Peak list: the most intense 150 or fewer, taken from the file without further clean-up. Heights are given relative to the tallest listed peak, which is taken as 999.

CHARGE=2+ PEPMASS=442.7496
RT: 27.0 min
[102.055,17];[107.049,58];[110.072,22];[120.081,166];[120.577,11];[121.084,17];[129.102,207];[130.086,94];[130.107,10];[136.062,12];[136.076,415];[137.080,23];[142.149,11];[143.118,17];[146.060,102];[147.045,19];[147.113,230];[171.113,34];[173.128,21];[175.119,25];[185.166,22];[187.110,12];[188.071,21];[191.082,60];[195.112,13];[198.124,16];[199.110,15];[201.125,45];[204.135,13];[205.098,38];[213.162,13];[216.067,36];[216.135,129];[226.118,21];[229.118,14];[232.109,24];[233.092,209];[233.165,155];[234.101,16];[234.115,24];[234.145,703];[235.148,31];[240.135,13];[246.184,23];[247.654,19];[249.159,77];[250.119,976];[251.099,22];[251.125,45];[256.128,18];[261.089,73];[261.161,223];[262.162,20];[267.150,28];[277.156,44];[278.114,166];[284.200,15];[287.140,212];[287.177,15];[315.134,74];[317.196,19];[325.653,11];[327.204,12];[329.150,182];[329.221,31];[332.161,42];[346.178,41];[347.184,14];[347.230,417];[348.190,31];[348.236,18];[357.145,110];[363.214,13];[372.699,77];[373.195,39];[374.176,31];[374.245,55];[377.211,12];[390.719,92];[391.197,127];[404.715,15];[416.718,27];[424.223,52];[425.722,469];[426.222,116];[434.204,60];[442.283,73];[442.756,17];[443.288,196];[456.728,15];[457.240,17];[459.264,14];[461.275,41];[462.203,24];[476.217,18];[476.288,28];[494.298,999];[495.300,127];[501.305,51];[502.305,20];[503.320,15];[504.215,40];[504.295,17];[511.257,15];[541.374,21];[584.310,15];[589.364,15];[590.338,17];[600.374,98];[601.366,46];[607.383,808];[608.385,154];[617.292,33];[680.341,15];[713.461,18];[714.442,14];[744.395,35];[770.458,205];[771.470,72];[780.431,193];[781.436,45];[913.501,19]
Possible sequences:
* NYLFISK [near certain]
Formula: C43H65N9O11 | Calculated monoisotopic mass: 883.4804 Da | Mass error: +4.8 ppm | Bonds covered: 5 of 6 | From protein: Glutamine--fructose-6-phosphate aminotransferase [isomerizing] (glmS, Q6LWM9) | Location: 460-466 | Protein's organism: Methanococcus maripaludis | Precursor neutral mass: 883.485 Da
Annotated peaks: {"120.081": "Imm-F", "121.084": "Imm-F iso1", "129.102": "y1-H2O", "130.086": "y1-NH3", "130.107": "y1-H2O iso1", "136.076": "Imm-Y", "137.080": "Imm-Y iso1", "147.113": "y1", "173.128": "internal IS-CO", "201.125": "internal IS", "216.135": "y2-H2O", "233.165": "internal LF-CO", "234.145": "y2", "235.148": "y2 iso1", "247.654": "y4++", "249.159": "internal YL-CO", "250.119": "a2", "251.125": "a2 iso1", "261.089": "b2-NH3", "261.161": "internal LF", "262.162": "internal LF iso1", "277.156": "internal YL", "278.114": "b2", "329.221": "y3-H2O", "347.230": "y3", "348.190": "internal FIS", "348.236": "y3 iso1", "374.176": "b3-NH3", "374.245": "internal LFI", "377.211": "y6-NH3++", "391.197": "b3", "424.223": "internal YLF", "461.275": "internal LFIS", "476.288": "y4-H2O", "494.298": "y4", "495.300": "y4 iso1", "607.383": "y5", "608.385": "y5 iso1"}

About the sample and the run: Organisms in this study: Nitratidesulfovibrio vulgaris str. Hildenborough and Methanococcus maripaludis S2. Sample details: treatment: monoculture; material: whole cells; medium: CCMA medium, anaerobic, 37 °C; time: stationary phase. The sample was digested using trypsin. Spectra were recorded on Orbitrap Exploris 480 using HCD fragmentation.